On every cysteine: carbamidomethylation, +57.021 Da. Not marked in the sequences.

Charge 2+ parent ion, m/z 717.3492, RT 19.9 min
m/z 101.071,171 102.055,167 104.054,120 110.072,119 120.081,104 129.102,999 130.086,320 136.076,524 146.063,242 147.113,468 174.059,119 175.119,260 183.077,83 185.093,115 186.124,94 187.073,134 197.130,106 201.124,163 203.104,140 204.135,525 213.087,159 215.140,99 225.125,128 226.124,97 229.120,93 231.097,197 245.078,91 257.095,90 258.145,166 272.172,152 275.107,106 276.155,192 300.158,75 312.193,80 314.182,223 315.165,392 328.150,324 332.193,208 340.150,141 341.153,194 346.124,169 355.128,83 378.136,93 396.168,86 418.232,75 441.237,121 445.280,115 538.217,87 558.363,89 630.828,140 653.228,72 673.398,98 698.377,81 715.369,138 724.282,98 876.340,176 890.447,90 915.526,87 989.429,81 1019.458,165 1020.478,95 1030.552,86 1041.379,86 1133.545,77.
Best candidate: [Acetyl]-MTEDNKDLIQGK
Reliability: secure, 99%
Modified residues: acetylation on the N-terminus
Cleavages seen: 10 of 11
Source protein: Protein disulfide-isomerase A3 (PDIA3, P30101)
Location: 247-258
Neutral mass: 1432.684 Da
Residues whose order the peaks leave open: N5-K6
Peak labels:
m/z 101.071,171(immonium Q) 102.055,167(immonium E) 104.054,120(immonium M) 110.072,119(unassigned) 120.081,104(unassigned) 129.102,999(y1-H2O) 130.086,320(y1-NH3) 136.076,524(unassigned) 146.063,242(a1) 147.113,468(y1) 174.059,119(b1) 175.119,260(unassigned) 183.077,83(unassigned) 185.093,115(unassigned) 186.124,94(y2-H2O) 187.073,134(unassigned) 197.130,106(unassigned) 201.124,163(unassigned) 203.104,140(unassigned) 204.135,525(y2) 213.087,159(unassigned) 215.140,99(unassigned) 225.125,128(unassigned) 226.124,97(unassigned) 229.120,93(unassigned) 231.097,197(unassigned) 245.078,91(unassigned) 257.095,90(b2-H2O) 258.145,166(unassigned) 272.172,152(unassigned) 275.107,106(b2) 276.155,192(unassigned) 300.158,75(unassigned) 312.193,80(unassigned) 314.182,223(y3-H2O) 315.165,392(y3-NH3) 328.150,324(unassigned) 332.193,208(y3) 340.150,141(unassigned) 341.153,194(unassigned) 346.124,169(internal-TED) 355.128,83(unassigned) 378.136,93(unassigned) 396.168,86(unassigned) 418.232,75(unassigned) 441.237,121(unassigned) 445.280,115(y4) 538.217,87(unassigned) 558.363,89(y5) 630.828,140(y11++) 653.228,72(unassigned) 673.398,98(y6) 698.377,81(unassigned) 715.369,138(unassigned) 724.282,98(unassigned) 876.340,176(b7) 890.447,90(unassigned) 915.526,87(y8) 989.429,81(b8) 1019.458,165(unassigned) 1020.478,95(unassigned) 1030.552,86(y9) 1041.379,86(unassigned) 1133.545,77(unassigned).

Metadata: The sample material stems from Homo sapiens. Fragmented by HCD.